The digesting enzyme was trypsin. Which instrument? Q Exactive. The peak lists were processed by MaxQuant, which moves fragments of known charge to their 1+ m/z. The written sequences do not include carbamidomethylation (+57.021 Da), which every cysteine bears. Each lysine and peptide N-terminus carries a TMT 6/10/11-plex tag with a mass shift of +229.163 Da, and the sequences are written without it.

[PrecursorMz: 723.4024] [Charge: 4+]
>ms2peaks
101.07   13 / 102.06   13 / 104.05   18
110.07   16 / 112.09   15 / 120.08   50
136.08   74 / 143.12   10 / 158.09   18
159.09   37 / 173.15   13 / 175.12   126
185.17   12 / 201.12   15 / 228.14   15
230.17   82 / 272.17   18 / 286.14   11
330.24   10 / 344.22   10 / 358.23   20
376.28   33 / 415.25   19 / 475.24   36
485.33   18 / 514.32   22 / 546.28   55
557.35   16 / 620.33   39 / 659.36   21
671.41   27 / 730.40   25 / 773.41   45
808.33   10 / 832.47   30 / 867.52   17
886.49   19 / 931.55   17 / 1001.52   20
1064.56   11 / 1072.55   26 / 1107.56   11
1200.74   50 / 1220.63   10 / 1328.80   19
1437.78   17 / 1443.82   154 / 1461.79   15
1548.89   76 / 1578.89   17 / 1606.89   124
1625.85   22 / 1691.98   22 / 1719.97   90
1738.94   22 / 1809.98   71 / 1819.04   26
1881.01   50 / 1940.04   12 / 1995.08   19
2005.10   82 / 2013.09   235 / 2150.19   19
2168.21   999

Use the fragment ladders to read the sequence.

Precursor m/z 723.4024, charge 4+, neutral mass 2889.580 Da.

y series, reading in from the C-terminus, initial value water plus a proton (19.018):
y1 175.12: +156.10 = R
y ion 475.24: +300.12 = possibly H + Y, or N + W (order not shown)
y ion 546.28: +71.04 = A
y ion 659.36: +113.08 = L/I
y ion 773.41: +114.05 = N
y ion 886.49: +113.08 = L/I
y ion 1001.52: +115.03 = D
y ion 1072.55: +71.03 = A
Interval from the last y ion to the full peptide (MH+): 1818.04 = a gap of unknown composition

b ions: N-terminus first, starting mass one proton (1.007):
b1 344.22: +343.21 = N with the terminal +229.16
b2 415.25: +71.03 = A
b3 514.32: +99.07 = V
b5 730.40: +216.08 = possibly D + T, or E + S (order not shown)
b7 1200.74: +470.34 = possibly K(+229.16) + L/I (order not shown)
b8 1328.80: +128.06 = Q
b9 1443.82: +115.02 = D
b10 1606.89: +163.07 = Y
b11 1719.97: +113.08 = L/I
b12 1819.04: +99.07 = V
b ion 2005.10: +186.06 = possibly W, or A + D, or E + G (order not shown)

Combined: NAV[216.08 Da][470.34 Da]QDYLVADLNLA[300.12 Da]R. These steps give only the mass of each gap. L = Leu or Ile.

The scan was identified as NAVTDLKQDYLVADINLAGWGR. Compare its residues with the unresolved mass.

- TD: calculated 216.075, observed 216.08
- LK(tmt): calculated 470.342, observed 470.34
- GWG: calculated 300.122, observed 300.12
Calculated mass 2889.575 Da; observed 2889.580 Da.

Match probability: 0.99
Annotation:
101.07 immonium Q
112.09 immonium R-NH3
136.08 immonium Y
158.09 y1-NH3
159.09 immonium W
175.12 y1
230.17 cleaved tag
286.14 int VAD
344.22 b1
415.25 b2
475.24 y4
514.32 b3
546.28 y5
659.36 y6
730.40 b5
773.41 y7
886.49 y8
1001.52 y9
1072.55 y10
1200.74 b7
1328.80 b8
1443.82 b9
1578.89 a10
1606.89 b10
1691.98 a11
1719.97 b11
1819.04 b12
2005.10 b14